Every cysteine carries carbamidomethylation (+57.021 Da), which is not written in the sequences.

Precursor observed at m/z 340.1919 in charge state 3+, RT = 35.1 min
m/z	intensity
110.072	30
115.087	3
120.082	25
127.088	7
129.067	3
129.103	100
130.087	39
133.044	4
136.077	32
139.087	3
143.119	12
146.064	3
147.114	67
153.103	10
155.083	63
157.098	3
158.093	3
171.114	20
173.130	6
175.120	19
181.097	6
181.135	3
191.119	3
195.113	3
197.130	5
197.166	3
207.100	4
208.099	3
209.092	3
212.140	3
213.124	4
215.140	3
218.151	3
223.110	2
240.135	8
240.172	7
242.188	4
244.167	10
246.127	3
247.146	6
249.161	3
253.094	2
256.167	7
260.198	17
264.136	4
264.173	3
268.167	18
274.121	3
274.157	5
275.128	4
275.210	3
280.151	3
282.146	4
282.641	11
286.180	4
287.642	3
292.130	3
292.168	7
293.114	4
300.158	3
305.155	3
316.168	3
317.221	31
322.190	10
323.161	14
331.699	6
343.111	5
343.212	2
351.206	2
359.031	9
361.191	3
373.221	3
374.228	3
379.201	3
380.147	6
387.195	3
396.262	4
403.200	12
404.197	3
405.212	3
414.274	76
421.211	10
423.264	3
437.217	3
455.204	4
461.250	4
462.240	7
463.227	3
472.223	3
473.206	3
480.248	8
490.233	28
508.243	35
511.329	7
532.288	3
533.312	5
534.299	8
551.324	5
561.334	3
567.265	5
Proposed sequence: KYESPPGIK
Certainty: 99%
Modified residues: none; Chemical formula: C47H75N11O14; Monoisotopic mass: 1017.5495 Da; Explained intensity: 53%; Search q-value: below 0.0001; Taxon: Bombyx mori; Observed mass: 1017.554 Da; Residues the ladder does not order: K1-Y2
Annotation:
129.10	y1-H2O
130.09	y1-NH3
136.08	imm(Y)
147.11	y1
242.19	y2-H2O
256.17	y5²⁺
260.20	y2
264.14	internal SPP-H2O
264.17	a2
268.17	internal PGI
274.16	b2-H2O
282.15	internal SPP
292.17	b2
317.22	y3
380.15	internal YES
396.26	y4-H2O
403.20	b3-H2O
414.27	y4
421.21	b3
480.25	a4
490.23	b4-H2O
508.24	b4
511.33	y5

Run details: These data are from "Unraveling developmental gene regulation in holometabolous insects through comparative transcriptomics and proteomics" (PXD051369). Material from Bombyx mori was analysed. Experimental condition: material: whole animal; time: egg, freshly laid (white); stage: egg. Peptides were generated by digestion with trypsin. MS instrument: Orbitrap Exploris 480 | fragmentation: HCD.